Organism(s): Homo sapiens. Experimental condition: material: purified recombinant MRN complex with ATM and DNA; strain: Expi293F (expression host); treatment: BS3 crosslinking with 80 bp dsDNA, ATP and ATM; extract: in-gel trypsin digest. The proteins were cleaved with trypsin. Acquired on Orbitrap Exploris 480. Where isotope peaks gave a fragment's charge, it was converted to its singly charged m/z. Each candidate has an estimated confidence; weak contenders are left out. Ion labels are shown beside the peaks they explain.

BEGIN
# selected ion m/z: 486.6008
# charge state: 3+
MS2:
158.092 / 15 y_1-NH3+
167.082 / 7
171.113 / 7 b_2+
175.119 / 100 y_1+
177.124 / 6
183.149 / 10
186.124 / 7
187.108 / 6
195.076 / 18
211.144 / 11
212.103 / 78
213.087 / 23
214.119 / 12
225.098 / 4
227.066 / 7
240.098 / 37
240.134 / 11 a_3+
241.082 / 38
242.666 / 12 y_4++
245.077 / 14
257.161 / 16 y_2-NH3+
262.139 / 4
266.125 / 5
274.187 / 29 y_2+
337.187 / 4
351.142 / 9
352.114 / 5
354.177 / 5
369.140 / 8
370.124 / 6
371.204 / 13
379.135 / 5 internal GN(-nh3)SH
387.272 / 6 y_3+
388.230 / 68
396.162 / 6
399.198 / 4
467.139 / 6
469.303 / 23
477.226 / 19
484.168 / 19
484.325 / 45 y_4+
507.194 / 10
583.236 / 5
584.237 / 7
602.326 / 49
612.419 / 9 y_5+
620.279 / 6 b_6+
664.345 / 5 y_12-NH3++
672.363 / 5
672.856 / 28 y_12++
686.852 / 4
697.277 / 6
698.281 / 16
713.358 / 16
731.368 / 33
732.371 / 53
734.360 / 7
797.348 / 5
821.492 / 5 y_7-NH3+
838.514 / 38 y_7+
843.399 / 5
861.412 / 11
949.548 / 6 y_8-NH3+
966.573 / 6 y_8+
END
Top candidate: LGN(-nh3)SHQPEKPLVR
Confidence: 60%
Close rivals: LGNSHQ(-nh3)PEKPLVR [15%]
The peaks do not settle the modification site.